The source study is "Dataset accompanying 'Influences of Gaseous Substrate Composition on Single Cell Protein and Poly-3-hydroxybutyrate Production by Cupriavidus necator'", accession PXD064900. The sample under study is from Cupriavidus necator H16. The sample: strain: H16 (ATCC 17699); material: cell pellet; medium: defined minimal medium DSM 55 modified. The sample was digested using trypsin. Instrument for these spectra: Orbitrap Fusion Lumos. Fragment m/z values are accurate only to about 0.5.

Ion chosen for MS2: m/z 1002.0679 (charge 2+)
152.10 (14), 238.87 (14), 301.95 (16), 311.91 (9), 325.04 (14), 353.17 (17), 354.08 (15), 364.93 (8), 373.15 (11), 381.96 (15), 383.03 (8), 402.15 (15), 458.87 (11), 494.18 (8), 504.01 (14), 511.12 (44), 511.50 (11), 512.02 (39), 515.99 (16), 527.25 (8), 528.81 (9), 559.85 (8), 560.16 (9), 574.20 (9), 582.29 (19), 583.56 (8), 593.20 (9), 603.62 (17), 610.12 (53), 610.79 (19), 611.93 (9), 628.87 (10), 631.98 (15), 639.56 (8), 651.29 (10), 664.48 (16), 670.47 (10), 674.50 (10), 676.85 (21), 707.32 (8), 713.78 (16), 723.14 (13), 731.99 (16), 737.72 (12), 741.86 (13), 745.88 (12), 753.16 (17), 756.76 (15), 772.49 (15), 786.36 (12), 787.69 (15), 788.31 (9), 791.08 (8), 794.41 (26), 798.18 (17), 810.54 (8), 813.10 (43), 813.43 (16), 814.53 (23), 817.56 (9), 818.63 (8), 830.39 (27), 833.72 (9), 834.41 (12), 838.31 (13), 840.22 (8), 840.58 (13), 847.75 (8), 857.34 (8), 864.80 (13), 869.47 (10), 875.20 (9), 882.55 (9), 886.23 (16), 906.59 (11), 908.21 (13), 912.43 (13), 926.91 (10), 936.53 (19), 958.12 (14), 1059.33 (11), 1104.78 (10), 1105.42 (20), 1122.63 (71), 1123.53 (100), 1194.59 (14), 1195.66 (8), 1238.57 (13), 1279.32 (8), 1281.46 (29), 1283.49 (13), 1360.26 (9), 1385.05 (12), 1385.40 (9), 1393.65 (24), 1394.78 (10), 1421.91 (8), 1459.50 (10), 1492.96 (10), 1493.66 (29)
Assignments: y3 = 373.15, y8 = 813.10, y9 = 912.43, y11 = 1122.63, y14 = 1393.65, y15 = 1492.96, b3 = 325.04, b4 = 381.96, b5 = 511.12, b6 = 610.12, b7 = 723.14, b4-NH3 = 364.93, b5-NH3 = 494.18, b6-NH3 = 593.20, y14 13C = 1394.78
Hits:
* (pyro)-QVNGEVLSAPLVGNGLVVVR (almost certain, 99%)
PTMs: cyclisation to pyroglutamate on the N-terminus | Theoretical neutral mass: 2002.1211 Da | Precursor mass error: +0.1 ppm | Share of listed intensity explained: 22% | Bonds covered: 9 of 19 | Organism: Cupriavidus necator | Neutral mass: 2002.121 Da | Order taken from the database: Q1-N3, S8-A9, P10-L11, G13-V17, V18-R20